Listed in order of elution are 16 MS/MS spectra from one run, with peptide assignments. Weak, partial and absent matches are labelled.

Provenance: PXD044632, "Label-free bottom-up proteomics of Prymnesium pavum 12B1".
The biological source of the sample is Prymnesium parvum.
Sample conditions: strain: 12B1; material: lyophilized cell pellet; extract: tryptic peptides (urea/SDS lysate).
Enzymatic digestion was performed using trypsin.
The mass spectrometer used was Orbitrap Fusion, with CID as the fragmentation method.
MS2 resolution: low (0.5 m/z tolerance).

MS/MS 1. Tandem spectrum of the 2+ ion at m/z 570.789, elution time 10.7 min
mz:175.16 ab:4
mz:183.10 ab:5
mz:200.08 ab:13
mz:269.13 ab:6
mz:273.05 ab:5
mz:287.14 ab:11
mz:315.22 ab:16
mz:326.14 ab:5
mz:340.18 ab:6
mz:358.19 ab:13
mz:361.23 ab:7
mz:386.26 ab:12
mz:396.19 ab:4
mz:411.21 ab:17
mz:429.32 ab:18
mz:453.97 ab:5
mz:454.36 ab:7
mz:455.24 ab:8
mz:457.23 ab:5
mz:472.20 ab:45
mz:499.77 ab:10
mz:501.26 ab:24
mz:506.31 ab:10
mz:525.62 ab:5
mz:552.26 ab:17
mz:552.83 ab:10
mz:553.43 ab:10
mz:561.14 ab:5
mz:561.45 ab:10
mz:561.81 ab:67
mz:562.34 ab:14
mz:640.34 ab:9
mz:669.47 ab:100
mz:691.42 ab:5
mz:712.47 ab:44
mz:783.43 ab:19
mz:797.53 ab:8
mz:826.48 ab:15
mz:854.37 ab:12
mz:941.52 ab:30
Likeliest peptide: AQSGQPAPSAAR (0.99)
Modified residues: none
Backbone bonds with an ion: 6 of 11
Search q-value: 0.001
Taxon: Prymnesium parvum
Marked peaks: 175.16 y1; 183.10 b2-NH3; 200.08 b2; 269.13 b3-H2O; 287.14 b3; 326.14 b4-H2O; 386.26 y4-H2O; 455.24 b5-NH3; 472.20 b5; 501.26 y5; 552.26 b6-NH3; 561.81 parent-H2O++; 640.34 b7; 669.47 y7; 797.53 y8; 854.37 y9; 941.52 y10

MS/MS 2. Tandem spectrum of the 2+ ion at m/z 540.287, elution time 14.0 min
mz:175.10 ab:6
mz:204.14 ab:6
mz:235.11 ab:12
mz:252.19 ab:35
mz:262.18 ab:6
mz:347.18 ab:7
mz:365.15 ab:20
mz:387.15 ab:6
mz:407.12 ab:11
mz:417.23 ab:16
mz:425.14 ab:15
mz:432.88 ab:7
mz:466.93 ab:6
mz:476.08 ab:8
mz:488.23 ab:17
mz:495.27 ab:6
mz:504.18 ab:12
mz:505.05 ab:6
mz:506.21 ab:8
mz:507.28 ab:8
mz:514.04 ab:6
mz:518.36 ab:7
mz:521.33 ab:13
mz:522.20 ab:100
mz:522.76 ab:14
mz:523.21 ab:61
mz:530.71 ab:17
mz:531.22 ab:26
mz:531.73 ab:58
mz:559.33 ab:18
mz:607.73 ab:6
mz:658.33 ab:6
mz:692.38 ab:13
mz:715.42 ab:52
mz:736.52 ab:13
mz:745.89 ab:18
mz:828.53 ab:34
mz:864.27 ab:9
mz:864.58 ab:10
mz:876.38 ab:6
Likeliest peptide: NHLGVAAGGGAR (0.99)
Modified residues: none
Backbone bonds with an ion: 7 of 11
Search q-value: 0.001
Taxon: Prymnesium parvum
Marked peaks: 175.10 y1; 235.11 b2-NH3; 252.19 b2; 347.18 b3-H2O; 365.15 b3; 417.23 y5; 488.23 y6; 504.18 b5-NH3; 521.33 b5; 531.73 parent-H2O++; 559.33 y7; 658.33 y8; 692.38 a8; 715.42 y9; 828.53 y10

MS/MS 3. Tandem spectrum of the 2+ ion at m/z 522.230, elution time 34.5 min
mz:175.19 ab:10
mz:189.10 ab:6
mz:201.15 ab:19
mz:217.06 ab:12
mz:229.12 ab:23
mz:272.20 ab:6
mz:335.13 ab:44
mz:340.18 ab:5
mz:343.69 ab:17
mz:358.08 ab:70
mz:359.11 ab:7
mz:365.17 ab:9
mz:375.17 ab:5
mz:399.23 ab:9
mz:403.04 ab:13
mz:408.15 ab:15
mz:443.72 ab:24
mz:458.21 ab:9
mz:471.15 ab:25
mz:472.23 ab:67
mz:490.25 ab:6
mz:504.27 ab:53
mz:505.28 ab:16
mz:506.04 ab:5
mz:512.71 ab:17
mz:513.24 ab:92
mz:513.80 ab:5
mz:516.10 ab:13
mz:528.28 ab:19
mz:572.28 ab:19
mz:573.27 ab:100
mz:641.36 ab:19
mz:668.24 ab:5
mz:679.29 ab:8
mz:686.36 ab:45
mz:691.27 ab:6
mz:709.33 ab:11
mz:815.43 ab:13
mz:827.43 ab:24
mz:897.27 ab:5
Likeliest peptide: [Formyl]-EAELTHC[Carbamidomethyl]R (0.90)
Modified residues: formylation on the N-terminus and carbamidomethylation on C7
Backbone bonds with an ion: 7 of 7
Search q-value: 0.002
Marked peaks: 175.19 y1; 201.15 a2; 229.12 b2; 335.13 y2; 340.18 b3-H2O; 343.69 y5++; 358.08 b3; 359.11 b3 13C; 399.23 y6-H2O++; 408.15 y6++; 443.72 y7++; 471.15 b4; 472.23 y3; 513.24 parent-H2O++; 572.28 b5; 573.27 y4; 668.24 y5-H2O; 686.36 y5; 691.27 b6-H2O; 709.33 b6; 815.43 y6

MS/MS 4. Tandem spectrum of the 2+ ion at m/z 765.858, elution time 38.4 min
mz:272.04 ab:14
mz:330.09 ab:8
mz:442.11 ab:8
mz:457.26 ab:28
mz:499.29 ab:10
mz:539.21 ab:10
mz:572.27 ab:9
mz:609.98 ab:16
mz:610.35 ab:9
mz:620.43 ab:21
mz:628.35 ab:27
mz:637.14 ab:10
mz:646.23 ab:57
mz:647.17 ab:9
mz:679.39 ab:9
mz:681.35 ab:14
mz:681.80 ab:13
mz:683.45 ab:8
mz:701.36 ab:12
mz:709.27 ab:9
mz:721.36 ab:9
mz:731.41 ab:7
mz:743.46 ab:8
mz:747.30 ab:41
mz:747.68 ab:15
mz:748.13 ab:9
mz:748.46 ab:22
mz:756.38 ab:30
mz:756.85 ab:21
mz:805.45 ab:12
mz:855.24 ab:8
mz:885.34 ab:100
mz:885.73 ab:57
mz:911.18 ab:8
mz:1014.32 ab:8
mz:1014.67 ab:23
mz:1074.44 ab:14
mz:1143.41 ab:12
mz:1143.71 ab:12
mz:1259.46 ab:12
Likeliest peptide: SASAAEEPPAYGQPR (0.99)
Modified residues: none
Backbone bonds with an ion: 7 of 14
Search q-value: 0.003
Taxon: Prymnesium parvum
Marked peaks: 272.04 y2; 457.26 y4; 499.29 b6-H2O; 572.27 y10++; 620.43 y5; 628.35 b7-H2O; 646.23 b7; 647.17 b7 13C; 743.46 b8; 756.85 parent-H2O++; 885.34 y8; 911.18 b10; 1014.67 y9; 1074.44 b11; 1143.41 y10; 1259.46 b13

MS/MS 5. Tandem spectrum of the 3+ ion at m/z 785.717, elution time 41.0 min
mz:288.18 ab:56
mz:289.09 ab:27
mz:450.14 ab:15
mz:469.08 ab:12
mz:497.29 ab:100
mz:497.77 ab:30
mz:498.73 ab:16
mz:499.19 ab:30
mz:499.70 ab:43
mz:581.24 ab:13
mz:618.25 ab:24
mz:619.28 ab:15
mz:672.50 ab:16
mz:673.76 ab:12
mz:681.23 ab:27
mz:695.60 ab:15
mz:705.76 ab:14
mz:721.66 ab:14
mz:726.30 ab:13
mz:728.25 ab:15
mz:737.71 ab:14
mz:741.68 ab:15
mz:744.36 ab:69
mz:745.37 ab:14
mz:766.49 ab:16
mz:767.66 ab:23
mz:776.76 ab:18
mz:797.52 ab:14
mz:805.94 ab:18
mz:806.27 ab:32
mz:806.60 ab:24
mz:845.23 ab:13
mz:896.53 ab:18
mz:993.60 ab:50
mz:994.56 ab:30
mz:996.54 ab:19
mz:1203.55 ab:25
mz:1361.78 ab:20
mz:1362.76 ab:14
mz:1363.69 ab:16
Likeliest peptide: TASGGQGGGAPPPPAASPPPQAQAER isolated at M+1 (0.60) / another sequence or form (0.40)
Marked peaks: 497.29 y9++; 672.50 b17-H2O++; 681.23 b17++; 726.30 b10-H2O; 744.36 b10; 745.37 b10 13C; 806.27 y16++; 896.53 y8; 993.60 y9; 994.56 y9 13C; 1203.55 b15; 1361.78 b17; 1362.76 b17 13C

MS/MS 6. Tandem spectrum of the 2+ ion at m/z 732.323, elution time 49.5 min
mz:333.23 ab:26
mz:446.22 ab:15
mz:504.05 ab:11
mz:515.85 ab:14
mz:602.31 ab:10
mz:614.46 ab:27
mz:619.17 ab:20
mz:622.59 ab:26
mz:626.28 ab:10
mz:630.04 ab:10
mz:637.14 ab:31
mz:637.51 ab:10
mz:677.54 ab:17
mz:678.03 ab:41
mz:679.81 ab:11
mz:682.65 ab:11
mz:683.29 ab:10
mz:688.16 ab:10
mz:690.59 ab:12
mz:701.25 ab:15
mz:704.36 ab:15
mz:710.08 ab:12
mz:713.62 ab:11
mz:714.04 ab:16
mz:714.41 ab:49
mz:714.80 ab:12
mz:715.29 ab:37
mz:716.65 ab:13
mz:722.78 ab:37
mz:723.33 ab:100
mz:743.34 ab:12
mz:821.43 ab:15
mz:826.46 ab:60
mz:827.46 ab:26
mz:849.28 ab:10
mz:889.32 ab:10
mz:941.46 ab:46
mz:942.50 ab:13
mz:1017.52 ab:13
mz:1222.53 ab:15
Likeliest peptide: SMSSEDPDPALGTR isolated at M+1 (0.99)
Modified residues: none
Backbone bonds with an ion: 5 of 13
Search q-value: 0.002
Taxon: Prymnesium parvum
Marked peaks: 333.23 y3; 446.22 y4; 504.05 b5-H2O; 614.46 y6; 619.17 b6-H2O; 637.14 b6; 722.78 parent-H2O++; 826.46 y8; 827.46 y8 13C; 849.28 b8; 941.46 y9; 942.50 y9 13C; 1017.52 b10

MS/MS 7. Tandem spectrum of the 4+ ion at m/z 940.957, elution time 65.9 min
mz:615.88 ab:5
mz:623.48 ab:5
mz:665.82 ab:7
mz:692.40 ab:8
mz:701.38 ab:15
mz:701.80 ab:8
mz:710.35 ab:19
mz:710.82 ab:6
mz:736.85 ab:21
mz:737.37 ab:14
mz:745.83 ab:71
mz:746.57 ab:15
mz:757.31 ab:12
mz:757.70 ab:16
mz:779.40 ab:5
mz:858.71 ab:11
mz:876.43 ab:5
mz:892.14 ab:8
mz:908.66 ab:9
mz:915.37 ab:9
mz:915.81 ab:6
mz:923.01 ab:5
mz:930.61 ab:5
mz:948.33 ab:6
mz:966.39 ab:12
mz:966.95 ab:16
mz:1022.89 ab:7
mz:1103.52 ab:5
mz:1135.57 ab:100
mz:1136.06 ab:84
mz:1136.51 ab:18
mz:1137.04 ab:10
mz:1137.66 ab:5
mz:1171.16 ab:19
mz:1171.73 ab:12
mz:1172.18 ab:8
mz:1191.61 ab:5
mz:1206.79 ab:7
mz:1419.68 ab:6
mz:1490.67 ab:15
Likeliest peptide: ELGGAQHSPAPMATAAPGALPTSTSTTAATGNVSAEHATK isolated at M+1 (0.60) / another sequence or form (0.40)
Marked peaks: 710.35 b15++; 745.83 b16++; 757.70 y24+++; 858.71 b19++; 915.37 b20++; 948.33 b10; 966.95 y20++; 1022.89 y21++; 1136.06 y24++; 1171.16 y25++; 1206.79 y26++; 1419.68 b15; 1490.67 b16 or y32++

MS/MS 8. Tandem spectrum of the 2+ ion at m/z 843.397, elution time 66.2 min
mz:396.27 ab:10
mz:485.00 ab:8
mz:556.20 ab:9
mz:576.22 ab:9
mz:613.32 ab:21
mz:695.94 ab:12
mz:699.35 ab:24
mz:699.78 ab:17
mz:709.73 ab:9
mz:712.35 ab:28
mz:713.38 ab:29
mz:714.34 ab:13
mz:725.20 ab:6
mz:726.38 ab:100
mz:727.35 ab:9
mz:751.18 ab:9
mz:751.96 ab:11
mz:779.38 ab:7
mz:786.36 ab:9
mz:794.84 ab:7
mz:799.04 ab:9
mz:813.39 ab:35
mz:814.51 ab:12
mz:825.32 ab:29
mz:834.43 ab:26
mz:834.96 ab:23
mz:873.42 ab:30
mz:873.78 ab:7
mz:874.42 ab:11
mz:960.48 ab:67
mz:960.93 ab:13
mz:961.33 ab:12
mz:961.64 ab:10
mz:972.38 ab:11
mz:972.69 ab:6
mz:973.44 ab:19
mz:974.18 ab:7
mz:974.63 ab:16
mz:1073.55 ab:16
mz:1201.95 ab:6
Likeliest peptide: [Formyl]-GVNGEQLSPAEASAEAK (0.40) / another sequence or form (0.60)
Marked peaks: 576.22 y6; 613.32 b6; 726.38 b7; 727.35 b7 13C; 813.39 b8; 814.51 b8 13C; 834.43 parent-H2O++; 873.42 y9; 960.48 y10; 1073.55 y11

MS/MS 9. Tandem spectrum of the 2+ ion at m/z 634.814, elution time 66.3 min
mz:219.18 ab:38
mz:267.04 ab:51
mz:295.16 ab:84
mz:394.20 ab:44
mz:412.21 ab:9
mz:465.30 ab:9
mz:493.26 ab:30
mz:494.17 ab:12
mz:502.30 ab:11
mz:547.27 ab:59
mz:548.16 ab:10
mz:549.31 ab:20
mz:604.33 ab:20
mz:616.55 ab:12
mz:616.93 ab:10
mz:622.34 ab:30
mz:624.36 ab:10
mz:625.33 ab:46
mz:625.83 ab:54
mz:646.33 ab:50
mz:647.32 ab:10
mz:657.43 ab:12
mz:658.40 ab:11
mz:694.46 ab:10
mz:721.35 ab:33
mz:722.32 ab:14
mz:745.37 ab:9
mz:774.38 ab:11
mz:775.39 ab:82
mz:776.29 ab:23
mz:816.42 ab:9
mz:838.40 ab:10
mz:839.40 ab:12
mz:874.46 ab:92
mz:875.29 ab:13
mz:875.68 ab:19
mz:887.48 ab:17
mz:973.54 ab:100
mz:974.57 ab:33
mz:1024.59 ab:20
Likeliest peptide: YMVVEVPSTDK isolated at M+1 (0.99)
Modified residues: none
Backbone bonds with an ion: 5 of 10
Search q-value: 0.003
Taxon: Prymnesium parvum
Marked peaks: 267.04 a2; 295.16 b2; 394.20 b3; 465.30 a4; 493.26 b4; 494.17 b4 13C; 547.27 y5; 548.16 y5 13C; 604.33 b5-H2O; 622.34 b5; 625.33 parent-H2O++; 646.33 y6; 647.32 y6 13C; 721.35 b6; 722.32 b6 13C; 775.39 y7; 776.29 y7 13C; 874.46 y8; 875.29 y8 13C; 887.48 b8-H2O; 973.54 y9; 974.57 y9 13C

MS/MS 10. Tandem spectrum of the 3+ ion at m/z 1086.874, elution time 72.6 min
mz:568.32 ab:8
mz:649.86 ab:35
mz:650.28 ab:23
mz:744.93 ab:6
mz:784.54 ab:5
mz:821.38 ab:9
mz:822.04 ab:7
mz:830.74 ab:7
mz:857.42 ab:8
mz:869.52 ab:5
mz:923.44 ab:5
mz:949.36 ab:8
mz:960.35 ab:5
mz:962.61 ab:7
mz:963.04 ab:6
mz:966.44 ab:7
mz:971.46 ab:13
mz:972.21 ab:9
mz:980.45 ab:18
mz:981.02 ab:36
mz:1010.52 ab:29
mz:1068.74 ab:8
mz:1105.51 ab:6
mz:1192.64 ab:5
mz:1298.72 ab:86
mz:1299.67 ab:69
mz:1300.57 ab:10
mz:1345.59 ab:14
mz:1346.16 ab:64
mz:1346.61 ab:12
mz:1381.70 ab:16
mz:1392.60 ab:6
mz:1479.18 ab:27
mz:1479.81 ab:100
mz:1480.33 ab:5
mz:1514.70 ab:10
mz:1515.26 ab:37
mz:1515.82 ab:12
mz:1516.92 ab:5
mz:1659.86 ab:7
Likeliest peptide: TQAPVAPAASASVSAHSPETVPPPSTLTEEEAK isolated at M+1 (0.60) / another sequence or form (0.40)
Marked peaks: 568.32 b6; 649.86 y12++; 971.46 b21-H2O++; 980.45 b21++; 1010.52 y19++ or y31+++; 1068.74 b23-H2O++; 1298.72 y12; 1299.67 y12 13C; 1346.16 y27++; 1479.18 y30++; 1515.26 y31++; 1515.82 b17-H2O; 1516.92 b17-H2O 13C

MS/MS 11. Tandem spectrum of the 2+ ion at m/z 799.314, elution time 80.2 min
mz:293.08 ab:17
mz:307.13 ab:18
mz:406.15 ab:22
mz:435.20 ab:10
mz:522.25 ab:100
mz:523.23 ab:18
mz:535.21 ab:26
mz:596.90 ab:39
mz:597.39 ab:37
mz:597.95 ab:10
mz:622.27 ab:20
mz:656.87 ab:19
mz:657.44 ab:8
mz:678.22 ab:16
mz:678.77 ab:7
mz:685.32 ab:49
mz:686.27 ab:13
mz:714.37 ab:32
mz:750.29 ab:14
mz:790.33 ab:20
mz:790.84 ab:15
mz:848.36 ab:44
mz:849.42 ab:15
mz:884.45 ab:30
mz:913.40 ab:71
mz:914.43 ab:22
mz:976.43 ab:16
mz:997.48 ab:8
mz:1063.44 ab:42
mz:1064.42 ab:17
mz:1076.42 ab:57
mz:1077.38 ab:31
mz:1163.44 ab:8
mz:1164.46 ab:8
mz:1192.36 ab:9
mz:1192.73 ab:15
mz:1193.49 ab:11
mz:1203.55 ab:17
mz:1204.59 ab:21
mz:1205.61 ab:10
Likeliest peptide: C[Pyro-carbamidomethyl]VYESQYYSQC[Carbamidomethyl]K (0.75) / another sequence or form (0.25)
Marked peaks: 307.13 y2; 406.15 b3; 435.20 y3; 522.25 y4; 523.23 y4 13C; 535.21 b4; 596.90 y9++; 622.27 b5; 678.22 y10++; 685.32 y5; 686.27 y5 13C; 750.29 b6; 790.33 parent-H2O++; 848.36 y6; 849.42 y6 13C; 913.40 b7; 914.43 b7 13C; 976.43 y7; 1063.44 y8; 1064.42 y8 13C; 1076.42 b8; 1077.38 b8 13C; 1163.44 b9; 1192.36 y9

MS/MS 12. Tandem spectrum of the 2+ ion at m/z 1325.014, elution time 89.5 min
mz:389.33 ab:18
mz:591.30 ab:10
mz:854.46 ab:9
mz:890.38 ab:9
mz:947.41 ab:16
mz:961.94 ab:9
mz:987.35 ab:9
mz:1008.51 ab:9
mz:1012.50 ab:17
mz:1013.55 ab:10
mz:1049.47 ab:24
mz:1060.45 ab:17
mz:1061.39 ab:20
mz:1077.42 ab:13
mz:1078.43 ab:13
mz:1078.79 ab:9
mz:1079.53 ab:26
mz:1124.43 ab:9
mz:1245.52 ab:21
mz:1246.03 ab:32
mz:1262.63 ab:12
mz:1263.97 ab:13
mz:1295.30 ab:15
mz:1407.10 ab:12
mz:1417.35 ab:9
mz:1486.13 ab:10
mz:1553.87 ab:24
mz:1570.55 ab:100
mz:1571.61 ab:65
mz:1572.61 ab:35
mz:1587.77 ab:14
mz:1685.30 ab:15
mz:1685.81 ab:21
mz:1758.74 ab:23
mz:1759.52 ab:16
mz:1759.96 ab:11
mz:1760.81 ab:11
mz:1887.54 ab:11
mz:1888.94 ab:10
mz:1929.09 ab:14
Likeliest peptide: ASPMGDMAEGMPDC[Carbamidomethyl]EGPTM[Oxidation]YDLEK isolated at M+1 (0.85) / another sequence or form (0.15)
Modified residues: carbamidomethylation on C14 and oxidation on M19
Backbone bonds with an ion: 6 of 23
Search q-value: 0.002
Taxon: Prymnesium parvum
Marked peaks: 389.33 y3; 890.38 b9; 947.41 b10; 1012.50 y8; 1013.55 y8 13C; 1060.45 b11-H2O; 1061.39 b11-NH3; 1078.43 b11; 1245.52 y22++; 1570.55 y13; 1571.61 y13 13C; 1758.74 y15

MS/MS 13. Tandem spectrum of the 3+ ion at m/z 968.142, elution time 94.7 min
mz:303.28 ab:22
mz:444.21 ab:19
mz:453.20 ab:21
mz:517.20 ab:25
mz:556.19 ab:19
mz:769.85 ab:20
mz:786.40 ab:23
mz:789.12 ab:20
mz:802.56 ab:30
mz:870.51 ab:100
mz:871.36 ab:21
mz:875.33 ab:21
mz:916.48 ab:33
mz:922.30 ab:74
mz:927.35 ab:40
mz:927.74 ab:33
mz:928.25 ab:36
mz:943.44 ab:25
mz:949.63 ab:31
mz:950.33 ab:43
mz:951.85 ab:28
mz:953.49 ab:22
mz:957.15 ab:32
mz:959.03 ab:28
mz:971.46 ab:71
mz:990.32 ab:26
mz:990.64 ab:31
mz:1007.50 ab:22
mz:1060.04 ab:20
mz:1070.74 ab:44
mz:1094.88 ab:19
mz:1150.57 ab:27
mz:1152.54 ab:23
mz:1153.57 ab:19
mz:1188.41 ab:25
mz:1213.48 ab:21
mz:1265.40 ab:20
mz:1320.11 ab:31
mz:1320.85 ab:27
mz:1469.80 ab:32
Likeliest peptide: VNFTPNQAAQAATFAANNVTPEQAAAGAR isolated at M+1 (0.60) / another sequence or form (0.40)
Marked peaks: 303.28 y3; 444.21 b4-H2O; 802.56 b16++; 870.51 y9; 871.36 y9 13C; 943.44 b9; 953.49 y10-H2O; 957.15 b19-H2O++; 971.46 y10; 1070.74 y11; 1213.48 b12

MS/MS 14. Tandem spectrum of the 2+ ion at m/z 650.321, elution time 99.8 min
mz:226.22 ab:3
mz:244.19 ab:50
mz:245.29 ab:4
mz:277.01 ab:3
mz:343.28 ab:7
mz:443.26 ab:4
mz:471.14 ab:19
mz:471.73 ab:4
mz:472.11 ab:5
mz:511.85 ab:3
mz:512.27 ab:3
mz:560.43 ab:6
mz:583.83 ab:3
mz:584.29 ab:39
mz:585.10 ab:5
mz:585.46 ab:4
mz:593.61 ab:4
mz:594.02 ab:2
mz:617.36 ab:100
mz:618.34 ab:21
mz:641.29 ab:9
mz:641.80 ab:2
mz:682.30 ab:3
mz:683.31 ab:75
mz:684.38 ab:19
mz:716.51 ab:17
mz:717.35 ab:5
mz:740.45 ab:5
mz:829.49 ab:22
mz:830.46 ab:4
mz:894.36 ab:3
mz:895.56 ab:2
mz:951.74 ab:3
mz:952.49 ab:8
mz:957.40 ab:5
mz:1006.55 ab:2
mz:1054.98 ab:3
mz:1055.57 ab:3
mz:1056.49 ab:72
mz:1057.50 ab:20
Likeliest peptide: C[Pyro-carbamidomethyl]DVILVGC[Carbamidomethyl]GVPK (0.70) / another sequence or form (0.30)
Marked peaks: 226.22 y2-H2O; 244.19 y2; 343.28 y3; 443.26 a4; 471.14 b4; 471.73 y9++; 560.43 y5; 584.29 b5; 585.10 b5 13C; 617.36 y6; 618.34 y6 13C; 641.29 parent-H2O++; 683.31 b6; 684.38 b6 13C; 716.51 y7; 717.35 y7 13C; 740.45 b7; 829.49 y8; 830.46 y8 13C; 957.40 b9; 1056.49 b10; 1057.50 b10 13C

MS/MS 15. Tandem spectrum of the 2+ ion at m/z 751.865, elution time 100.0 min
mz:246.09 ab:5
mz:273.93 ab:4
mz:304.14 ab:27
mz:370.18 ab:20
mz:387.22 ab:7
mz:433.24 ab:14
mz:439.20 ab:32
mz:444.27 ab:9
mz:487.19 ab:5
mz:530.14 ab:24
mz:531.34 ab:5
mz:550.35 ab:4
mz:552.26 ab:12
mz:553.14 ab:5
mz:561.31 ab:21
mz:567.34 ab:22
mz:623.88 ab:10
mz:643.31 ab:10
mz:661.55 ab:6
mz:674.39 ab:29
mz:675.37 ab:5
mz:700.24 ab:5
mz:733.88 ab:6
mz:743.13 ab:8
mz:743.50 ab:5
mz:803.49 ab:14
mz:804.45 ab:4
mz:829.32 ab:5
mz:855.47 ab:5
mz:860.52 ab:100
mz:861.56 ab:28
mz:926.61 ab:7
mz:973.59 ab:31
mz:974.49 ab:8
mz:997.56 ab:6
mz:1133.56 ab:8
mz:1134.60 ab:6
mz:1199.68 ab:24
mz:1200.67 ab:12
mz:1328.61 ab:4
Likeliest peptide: C[Pyro-carbamidomethyl]ILC[Carbamidomethyl]IGELKEER (0.75) / another sequence or form (0.25)
Marked peaks: 304.14 y2; 370.18 b3; 433.24 y3; 487.19 y8++; 530.14 b4; 561.31 y4; 567.34 y9++; 623.88 y10++; 643.31 b5; 674.39 y5; 675.37 y5 13C; 700.24 b6; 743.13 parent-H2O++; 803.49 y6; 804.45 y6 13C; 829.32 b7; 860.52 y7; 861.56 y7 13C; 973.59 y8; 974.49 y8 13C; 1133.56 y9; 1134.60 y9 13C; 1199.68 b10; 1200.67 b10 13C; 1328.61 b11

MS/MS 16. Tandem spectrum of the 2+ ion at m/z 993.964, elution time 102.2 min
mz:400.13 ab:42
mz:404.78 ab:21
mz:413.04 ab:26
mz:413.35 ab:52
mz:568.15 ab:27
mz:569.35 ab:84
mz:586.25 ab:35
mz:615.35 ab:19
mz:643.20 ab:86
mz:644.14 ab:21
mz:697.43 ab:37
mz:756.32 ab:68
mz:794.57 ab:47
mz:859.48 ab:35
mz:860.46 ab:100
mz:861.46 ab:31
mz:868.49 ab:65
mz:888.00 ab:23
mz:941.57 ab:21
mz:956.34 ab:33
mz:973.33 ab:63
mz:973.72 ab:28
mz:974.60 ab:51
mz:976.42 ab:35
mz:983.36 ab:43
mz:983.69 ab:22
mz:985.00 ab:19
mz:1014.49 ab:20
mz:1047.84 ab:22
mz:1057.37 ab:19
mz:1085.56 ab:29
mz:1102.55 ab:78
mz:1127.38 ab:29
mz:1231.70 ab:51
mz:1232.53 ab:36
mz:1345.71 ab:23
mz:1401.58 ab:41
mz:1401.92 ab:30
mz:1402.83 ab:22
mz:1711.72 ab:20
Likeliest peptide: [Formyl]-EIEGEGLEELYQGVHEK (0.90)
Modified residues: formylation on the N-terminus
Backbone bonds with an ion: 11 of 16
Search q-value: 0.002
Taxon: Prymnesium parvum
Marked peaks: 400.13 b3; 413.35 y3; 568.15 b5-H2O; 569.35 y5; 586.25 b5; 615.35 a6; 643.20 b6; 644.14 b6 13C; 697.43 y6; 756.32 b7; 794.57 y14++; 860.46 y7; 861.46 y7 13C; 973.33 y8; 985.00 parent-H2O++; 1014.49 b9; 1085.56 y9-NH3; 1102.55 y9; 1127.38 b10; 1231.70 y10; 1232.53 y10 13C; 1401.58 y12; 1711.72 b15